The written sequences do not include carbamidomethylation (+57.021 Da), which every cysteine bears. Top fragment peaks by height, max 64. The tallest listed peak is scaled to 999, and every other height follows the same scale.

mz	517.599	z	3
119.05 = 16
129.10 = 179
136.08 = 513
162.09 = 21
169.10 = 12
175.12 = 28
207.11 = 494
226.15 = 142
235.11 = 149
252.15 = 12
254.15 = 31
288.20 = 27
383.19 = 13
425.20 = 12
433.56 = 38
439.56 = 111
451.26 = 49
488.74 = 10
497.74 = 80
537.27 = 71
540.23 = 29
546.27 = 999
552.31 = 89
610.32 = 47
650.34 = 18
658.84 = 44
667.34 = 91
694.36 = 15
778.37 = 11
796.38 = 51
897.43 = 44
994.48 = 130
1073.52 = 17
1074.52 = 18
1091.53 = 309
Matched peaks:
175.12,y(1)
288.20,y(2)
451.26,y(3)
552.31,y(4)
667.34,y(5)
796.38,y(6)
897.43,y(7)
994.48,y(8)
497.74,y(8)(2+)
1091.53,y(9)
546.27,y(9)(2+)
610.32,y(10)(2+)
658.84,y(11)(2+)
439.56,y(11)(3+)
694.36,y(12)(2+)
235.11,b(2)
778.37,y(6)-H2O
488.74,y(8)-H2O(2+)
1073.52,y(9)-H2O
537.27,y(9)-H2O(2+)
207.11,a(2)
169.10,int. AP
226.15,int. PK
425.20,int. PPTE
540.23,int. PPTED
136.08,immonium Y
1074.52,y(9)-H2O iso1
Peptide matches:
1) YAPKPPTEDTYLR (99%)
Mods: none | Elemental formula: C71H107N17O22 | Calculated mass: 1549.7777 Da | Cleavages seen: 12 of 12 | Source protein: A disintegrin and metalloproteinase with thrombospondin motifs 18 (ADAMTS18, Q8TE60) | Protein's organism: Homo sapiens | Order taken from the database: none

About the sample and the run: The sample comes from Homo sapiens. The protease used was trypsin. Fragmentation was done with HCD.